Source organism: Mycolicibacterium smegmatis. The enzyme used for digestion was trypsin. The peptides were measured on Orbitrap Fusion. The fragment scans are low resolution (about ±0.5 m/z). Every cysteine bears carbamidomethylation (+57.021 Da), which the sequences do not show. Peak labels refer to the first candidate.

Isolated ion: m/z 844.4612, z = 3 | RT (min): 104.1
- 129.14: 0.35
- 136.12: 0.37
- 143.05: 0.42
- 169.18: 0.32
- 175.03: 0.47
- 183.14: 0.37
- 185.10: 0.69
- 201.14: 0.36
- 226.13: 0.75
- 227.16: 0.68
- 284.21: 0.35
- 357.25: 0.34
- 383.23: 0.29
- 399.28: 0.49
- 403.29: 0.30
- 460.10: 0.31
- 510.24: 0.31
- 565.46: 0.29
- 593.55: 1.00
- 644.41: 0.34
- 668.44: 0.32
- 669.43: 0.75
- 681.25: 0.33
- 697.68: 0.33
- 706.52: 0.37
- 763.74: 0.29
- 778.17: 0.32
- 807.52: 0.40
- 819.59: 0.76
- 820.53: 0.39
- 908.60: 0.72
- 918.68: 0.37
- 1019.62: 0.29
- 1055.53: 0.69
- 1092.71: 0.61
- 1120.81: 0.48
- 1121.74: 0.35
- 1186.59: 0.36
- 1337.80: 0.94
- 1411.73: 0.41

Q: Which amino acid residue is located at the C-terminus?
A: Arginine, symbol R.

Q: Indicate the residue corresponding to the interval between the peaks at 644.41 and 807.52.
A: Observed difference: 163.11. Matching residue: tyrosine (Y). Residue mass: 163.06.

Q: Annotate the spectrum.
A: y1 at 175.03, y3 at 403.29, y5 at 644.41, y6 at 807.52, y7 at 908.60, y8 at 1055.53, y9 at 1186.59, y11 at 1411.73, y11²⁺ at 706.52, b3 at 383.23, b5 at 593.55, b7 at 819.59, b8 at 918.68, b8²⁺ at 460.10, b9 at 1019.62, b10 at 1120.81, a5 at 565.46, immonium Y at 136.12, b7+i at 820.53

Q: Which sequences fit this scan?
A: LRLPIPEVTTPQMFTYQLLDR 99%

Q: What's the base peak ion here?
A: m/z 593.55 is due to b5, that is, the first 5 residues (LRLPI), charge 1+.

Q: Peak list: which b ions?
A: b3, b5, b7, b8, b9 and b10.

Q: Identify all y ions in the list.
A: y1, y3, y5, y6, y7, y8, y9 and y11.